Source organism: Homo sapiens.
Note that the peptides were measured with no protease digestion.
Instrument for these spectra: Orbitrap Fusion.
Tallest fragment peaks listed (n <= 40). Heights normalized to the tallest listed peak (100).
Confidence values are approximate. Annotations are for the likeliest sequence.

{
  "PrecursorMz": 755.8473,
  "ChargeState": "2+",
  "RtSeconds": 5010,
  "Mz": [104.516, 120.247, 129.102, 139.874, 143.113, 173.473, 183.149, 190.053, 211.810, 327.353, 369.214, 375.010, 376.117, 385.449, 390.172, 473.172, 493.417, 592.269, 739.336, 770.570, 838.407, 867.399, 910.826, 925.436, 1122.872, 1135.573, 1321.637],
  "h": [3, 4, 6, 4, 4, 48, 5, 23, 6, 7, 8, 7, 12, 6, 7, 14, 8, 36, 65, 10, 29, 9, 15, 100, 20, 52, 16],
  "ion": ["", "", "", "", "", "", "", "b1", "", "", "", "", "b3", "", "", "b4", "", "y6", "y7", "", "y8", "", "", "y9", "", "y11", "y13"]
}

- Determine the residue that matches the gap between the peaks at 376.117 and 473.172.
  The gap is 97.055, which matches proline (P), residue mass 97.053.

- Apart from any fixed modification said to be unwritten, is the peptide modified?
  Yes. To be listed: acetylation on the N-terminus and oxidation on M1.

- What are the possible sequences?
  (+42.01)-M(+15.99)EGPLSVFGDRSTG (0.99)

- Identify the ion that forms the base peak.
  That peak, m/z 925.436, is y9: the last 9 residues (SVFGDRSTG), charge 1+.

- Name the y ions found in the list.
  y6, y7, y8, y9, y11 and y13.